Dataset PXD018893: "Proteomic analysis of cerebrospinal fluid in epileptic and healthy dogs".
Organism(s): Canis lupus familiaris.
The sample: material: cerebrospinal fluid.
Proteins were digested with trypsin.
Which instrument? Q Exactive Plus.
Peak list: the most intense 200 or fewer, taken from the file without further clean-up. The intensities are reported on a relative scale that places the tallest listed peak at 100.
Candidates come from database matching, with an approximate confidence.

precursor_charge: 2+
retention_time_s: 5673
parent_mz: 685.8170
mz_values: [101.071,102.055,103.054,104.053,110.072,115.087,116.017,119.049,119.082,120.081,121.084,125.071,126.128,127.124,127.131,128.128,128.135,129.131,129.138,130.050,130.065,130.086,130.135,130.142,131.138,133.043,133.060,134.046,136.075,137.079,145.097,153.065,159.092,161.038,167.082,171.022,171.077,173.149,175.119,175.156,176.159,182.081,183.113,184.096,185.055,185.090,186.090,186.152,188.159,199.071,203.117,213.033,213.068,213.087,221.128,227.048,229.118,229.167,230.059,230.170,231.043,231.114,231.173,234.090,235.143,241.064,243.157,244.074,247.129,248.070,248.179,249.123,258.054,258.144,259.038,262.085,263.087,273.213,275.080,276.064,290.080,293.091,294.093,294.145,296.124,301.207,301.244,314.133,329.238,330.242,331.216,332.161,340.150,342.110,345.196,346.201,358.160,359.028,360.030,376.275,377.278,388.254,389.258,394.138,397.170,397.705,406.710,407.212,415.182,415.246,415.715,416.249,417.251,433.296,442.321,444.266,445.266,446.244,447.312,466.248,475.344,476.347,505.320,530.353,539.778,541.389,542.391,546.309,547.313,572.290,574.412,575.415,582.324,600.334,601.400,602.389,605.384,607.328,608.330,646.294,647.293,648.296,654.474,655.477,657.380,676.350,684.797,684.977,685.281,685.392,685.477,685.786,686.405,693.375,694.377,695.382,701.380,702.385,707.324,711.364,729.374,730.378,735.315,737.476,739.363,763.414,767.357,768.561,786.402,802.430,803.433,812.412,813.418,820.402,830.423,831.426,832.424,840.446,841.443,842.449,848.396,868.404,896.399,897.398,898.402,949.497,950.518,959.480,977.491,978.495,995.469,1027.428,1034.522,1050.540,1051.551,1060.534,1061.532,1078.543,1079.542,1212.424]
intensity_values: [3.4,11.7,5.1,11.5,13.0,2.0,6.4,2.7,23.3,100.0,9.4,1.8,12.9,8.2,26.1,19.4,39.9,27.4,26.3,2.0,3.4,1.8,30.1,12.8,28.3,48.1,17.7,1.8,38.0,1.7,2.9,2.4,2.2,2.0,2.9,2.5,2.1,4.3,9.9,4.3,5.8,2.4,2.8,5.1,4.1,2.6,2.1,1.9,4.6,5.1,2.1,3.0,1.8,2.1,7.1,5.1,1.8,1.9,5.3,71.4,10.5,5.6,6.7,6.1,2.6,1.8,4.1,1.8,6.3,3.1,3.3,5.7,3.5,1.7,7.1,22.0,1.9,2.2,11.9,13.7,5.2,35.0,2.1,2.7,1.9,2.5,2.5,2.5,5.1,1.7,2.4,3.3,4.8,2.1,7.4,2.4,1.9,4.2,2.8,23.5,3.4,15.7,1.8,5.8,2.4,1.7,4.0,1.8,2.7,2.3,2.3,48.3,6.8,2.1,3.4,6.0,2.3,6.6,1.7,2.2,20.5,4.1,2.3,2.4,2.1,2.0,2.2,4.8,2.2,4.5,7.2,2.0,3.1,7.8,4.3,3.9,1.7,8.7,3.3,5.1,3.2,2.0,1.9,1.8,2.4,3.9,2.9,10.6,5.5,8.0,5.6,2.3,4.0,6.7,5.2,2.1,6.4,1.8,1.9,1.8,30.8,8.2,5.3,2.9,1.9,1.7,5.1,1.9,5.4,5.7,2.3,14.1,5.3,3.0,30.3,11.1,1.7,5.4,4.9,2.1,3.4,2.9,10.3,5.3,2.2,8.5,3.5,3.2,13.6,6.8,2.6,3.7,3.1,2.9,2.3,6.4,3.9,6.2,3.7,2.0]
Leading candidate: [+229.1629]-WPSETFTC[+57.0215]N (near certain)
Modified residues: a TMT 6/10/11-plex tag on the N-terminus and carbamidomethylation on C8
Mass error: +1.4 ppm
Share of listed intensity explained: 56%
Stretches of unproven order: P2-S3
Peak labels:
* 133.060 = y1 +N
* 293.091 = y2 +C[+57.0215]
* 394.138 = y3 +T
* 416.249 = b1 +[+229.1629]-W
* 600.334 = b3 +PS
* 729.374 = b4 +E
* 830.423 = b5 +T
* 977.491 = b6 +F
* 1078.543 = b7 +T
* 275.080 = y2-H2O
* 276.064 = y2-NH3
* 582.324 = b3-H2O
* 711.364 = b4-H2O
* 812.412 = b5-H2O
* 959.480 = b6-H2O
* 1060.534 = b7-H2O
* 388.254 = a1
* 701.380 = a4
* 802.430 = a5
* 949.497 = a6
* 1050.540 = a7
* 296.124 = internal PSE-H2O
* 314.133 = internal PSE
* 415.182 = internal PSET
* 102.055 = imm(E)
* 120.081 = imm(F)
* 133.043 = imm(C(cam))
* 159.092 = imm(W)
* 230.170 = whole tag
* 126.128 = reporter ion
* 127.124 = reporter ion
* 127.131 = reporter ion
* 128.128 = reporter ion
* 128.135 = reporter ion
* 129.131 = reporter ion
* 129.138 = reporter ion
* 130.135 = reporter ion
* 130.142 = reporter ion
* 131.138 = reporter ion
* 121.084 = imm(F)+i
* 134.046 = imm(C(cam))+i
* 231.173 = whole tag+i
* 294.093 = y2+i
* 389.258 = a1+i
* 417.251 = b1+i
* 702.385 = a4+i
* 730.378 = b4+i
* 803.433 = a5+i
* 813.418 = b5-H2O+i
* 831.426 = b5+i
* 832.424 = b5+2i
* 978.495 = b6+i
* 1051.551 = a7+i
* 1061.532 = b7-H2O+i
* 1079.542 = b7+i